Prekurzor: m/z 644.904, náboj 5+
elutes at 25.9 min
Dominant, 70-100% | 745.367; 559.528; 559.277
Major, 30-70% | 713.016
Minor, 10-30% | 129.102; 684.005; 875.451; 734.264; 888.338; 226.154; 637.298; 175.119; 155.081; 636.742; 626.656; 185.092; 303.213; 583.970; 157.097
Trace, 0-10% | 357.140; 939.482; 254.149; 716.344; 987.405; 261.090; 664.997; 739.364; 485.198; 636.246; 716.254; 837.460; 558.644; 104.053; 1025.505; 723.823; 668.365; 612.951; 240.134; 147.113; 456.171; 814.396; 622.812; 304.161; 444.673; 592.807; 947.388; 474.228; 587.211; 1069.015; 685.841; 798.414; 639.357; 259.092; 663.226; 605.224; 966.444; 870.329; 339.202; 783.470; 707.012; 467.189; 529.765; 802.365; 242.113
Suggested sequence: MEEESGAPGVPSGN(deam)GAPGPKGEGERPAQNEKR - 0.90
Monoisotopic mass: 3219.4851 Da | Intensity explained: 60% | Protein: Heterogeneous nuclear ribonucleoprotein M (HNRNPM, P52272) | Location: 18-49 | Protein's organism: Homo sapiens | Stretches of unproven order: M1-E2, E3-G6, P8-G9, G15-A16, P17-G18, P19-K20, G21-E22, G23-E30
Fragment matches: y22+++ at 745.367, y21+++ at 713.016, internal-GV-CO at 129.102, y20+++ at 684.005, y16++ at 875.451, b7 at 734.264, b9 at 888.338, internal-PK at 226.154, y1 at 175.119, internal-PG at 155.081, y18+++ at 626.656, internal-PS at 185.092, y2 at 303.213, y16+++ at 583.970, internal-GV at 157.097, internal-PSGN(deam) at 357.140, y18++ at 939.482, internal-PGV at 254.149, b10 at 987.405, b2 at 261.090, y19+++ at 664.997, internal-PSGN(deam)GA at 485.198, b7-H2O at 716.254, imm(M) at 104.053, y20++ at 1025.505, y10++ at 592.807, y21++ at 1069.015, y12++ at 685.841, y14++ at 798.414, internal-EE at 259.092, b6 at 663.226, b9-H2O at 870.329, internal-PSG at 242.113

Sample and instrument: The biological material was derived from Homo sapiens. Proteins were subjected to digestion with trypsin. Fragmentation used: HCD.